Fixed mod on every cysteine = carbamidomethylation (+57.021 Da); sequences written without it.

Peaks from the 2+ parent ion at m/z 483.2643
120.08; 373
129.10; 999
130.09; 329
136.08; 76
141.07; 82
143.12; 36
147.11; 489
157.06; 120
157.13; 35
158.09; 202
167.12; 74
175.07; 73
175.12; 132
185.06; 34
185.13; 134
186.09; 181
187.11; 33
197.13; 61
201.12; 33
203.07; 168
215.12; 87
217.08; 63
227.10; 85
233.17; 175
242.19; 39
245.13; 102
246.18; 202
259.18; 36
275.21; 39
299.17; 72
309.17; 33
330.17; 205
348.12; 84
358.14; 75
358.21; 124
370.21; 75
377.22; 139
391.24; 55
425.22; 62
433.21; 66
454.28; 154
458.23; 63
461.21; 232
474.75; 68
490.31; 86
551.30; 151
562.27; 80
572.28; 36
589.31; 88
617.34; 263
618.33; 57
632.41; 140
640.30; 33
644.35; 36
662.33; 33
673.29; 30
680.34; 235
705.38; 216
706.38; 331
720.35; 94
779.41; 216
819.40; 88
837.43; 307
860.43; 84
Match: KMSEIMVK (firm, 99%)
Precursor mass error: +5.7 ppm; Intensity explained: 43%; Cleavages seen: 6 of 7; Precursor neutral mass: 964.514 Da; Order taken from the database: S3-E4
Matched peaks: 129.10: y1-H2O; 147.11: y1; 706.38: y6; 130.09: y1-NH3; 837.43: y7; 461.21: internal MSEI; 330.17: internal SEI; 246.18: y2; 377.22: y3; 720.35: b6; 589.31: b5; 490.31: y4; 348.12: internal MSE; 474.75: precursor-NH3^2+; 572.28: b5-NH3

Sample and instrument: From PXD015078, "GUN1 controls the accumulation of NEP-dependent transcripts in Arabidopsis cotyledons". This sample is of Arabidopsis thaliana origin. The digesting enzyme was trypsin. The data come from Q Exactive.